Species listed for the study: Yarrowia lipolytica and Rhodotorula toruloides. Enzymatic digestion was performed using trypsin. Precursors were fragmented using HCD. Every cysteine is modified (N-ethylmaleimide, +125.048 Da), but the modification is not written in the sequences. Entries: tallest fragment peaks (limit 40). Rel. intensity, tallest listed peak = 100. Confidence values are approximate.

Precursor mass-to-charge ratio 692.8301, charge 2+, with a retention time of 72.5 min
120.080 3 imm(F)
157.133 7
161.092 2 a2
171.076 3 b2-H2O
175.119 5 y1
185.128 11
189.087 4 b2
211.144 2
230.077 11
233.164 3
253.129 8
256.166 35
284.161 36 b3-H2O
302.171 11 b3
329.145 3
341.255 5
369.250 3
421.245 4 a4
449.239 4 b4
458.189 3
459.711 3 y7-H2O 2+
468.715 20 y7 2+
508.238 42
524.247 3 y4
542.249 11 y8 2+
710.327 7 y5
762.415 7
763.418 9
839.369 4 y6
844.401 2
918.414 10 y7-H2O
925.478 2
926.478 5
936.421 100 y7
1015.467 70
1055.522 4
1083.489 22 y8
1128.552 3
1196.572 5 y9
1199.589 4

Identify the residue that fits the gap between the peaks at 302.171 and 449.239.
Difference 147.068, in line with phenylalanine (F) (residue mass 147.068).

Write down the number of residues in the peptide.
Peptide length = 11 residues.

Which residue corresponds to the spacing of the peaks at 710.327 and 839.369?
Taking the difference yields 129.042, in agreement with glutamate (E), residue mass 129.043.

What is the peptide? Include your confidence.
STLFPEWYADR
Posterior probability: 99%
Other possibilities: -

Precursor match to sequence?
With a calculated m/z of 692.8302, the error comes to -0.2 ppm.